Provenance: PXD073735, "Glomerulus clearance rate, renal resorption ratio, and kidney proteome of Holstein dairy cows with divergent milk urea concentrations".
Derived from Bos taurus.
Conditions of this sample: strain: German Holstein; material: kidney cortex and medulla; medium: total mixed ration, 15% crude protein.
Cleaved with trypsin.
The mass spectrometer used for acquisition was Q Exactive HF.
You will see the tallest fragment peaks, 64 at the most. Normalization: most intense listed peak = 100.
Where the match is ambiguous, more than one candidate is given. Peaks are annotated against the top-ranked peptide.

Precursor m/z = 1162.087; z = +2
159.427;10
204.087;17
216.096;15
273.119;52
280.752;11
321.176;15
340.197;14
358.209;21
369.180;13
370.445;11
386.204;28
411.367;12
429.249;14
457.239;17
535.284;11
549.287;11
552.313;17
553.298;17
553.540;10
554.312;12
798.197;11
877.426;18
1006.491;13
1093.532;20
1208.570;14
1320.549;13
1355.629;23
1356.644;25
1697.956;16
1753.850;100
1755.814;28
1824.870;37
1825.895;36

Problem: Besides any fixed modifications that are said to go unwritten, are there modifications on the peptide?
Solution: No, none to report.

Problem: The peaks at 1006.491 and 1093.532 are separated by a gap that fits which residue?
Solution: The interval measures 87.041 and matches serine (S), residue mass 87.032.

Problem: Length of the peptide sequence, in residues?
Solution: Its length is 22 residues.

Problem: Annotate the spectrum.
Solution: 216.096: b_2 | 273.119: b_3 | 321.176: y_3 | 358.209: a_4 | 369.180: b_4-NH3 | 386.204: b_4 | 549.287: y_5 | 552.313: b_6-H2O | 553.298: b_6-NH3 | 877.426: y_16^2 | 1006.491: y_9 | 1093.532: y_10 | 1208.570: y_11 | 1355.629: y_12 | 1356.644: y_12 iso1 | 1753.850: y_16 | 1824.870: y_17

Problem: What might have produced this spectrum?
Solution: TNGIIAPSTIFDSSELQDLSSK
Certainty: 99%